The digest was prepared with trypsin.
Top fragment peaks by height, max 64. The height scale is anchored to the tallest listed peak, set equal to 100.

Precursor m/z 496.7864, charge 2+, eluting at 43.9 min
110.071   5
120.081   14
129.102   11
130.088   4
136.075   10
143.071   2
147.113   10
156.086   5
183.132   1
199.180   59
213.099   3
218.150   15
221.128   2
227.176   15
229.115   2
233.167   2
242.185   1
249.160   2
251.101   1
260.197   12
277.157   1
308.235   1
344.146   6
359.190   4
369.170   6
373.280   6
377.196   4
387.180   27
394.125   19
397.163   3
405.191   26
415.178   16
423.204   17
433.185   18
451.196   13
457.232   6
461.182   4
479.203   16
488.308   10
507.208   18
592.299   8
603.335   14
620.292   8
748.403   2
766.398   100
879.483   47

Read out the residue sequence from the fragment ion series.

The precursor ion at m/z 496.7864 carries charge 2+, so its neutral mass is 991.558 Da.

y ladder, starting at 19.018 for water plus a proton, read from the C-terminus:
y1 147.113: +128.095 = K
y2 260.197: +113.084 = L/I
y3 373.280: +113.083 = L/I
y4 488.308: +115.028 = D
y5 603.335: +115.027 = D
y6 766.398: +163.063 = Y
y7 879.483: +113.085 = L/I
Gap between the last y ion and the whole peptide (MH+): 113.08 = L/I

The b ladder begins at 1.007 (a proton) and is read from the N-terminus:
b2 227.176: +226.169 = maybe L/I + L/I
b ion 620.292: +393.116 = residues not identified by this step
MH+ less water exceeds the last b ion by 354.26, corresponding to residues not identified by this step

This spectrum was matched to ILYDDLLK, which has a computed mass of 991.559 Da. The masses do not tell L from I, so that choice is not read from the ladders.

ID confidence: 99%
Explained peaks: [(766.398, "y(6)"), (199.180, "a(2)"), (879.483, "y(7)"), (394.125, "internal YDD"), (507.208, "internal LYDD"), (227.176, "b(2)"), (603.335, "y(5)"), (260.197, "y(2)"), (129.102, "y(1)-H2O"), (147.113, "y(1)"), (136.075, "imm(Y)"), (488.308, "y(4)"), (592.299, "a(5)"), (620.292, "b(5)"), (344.146, "internal DDL"), (457.232, "internal DDLL"), (373.280, "y(3)"), (130.088, "y(1)-NH3"), (249.160, "internal LY-CO"), (242.185, "y(2)-H2O"), (277.157, "internal LY")]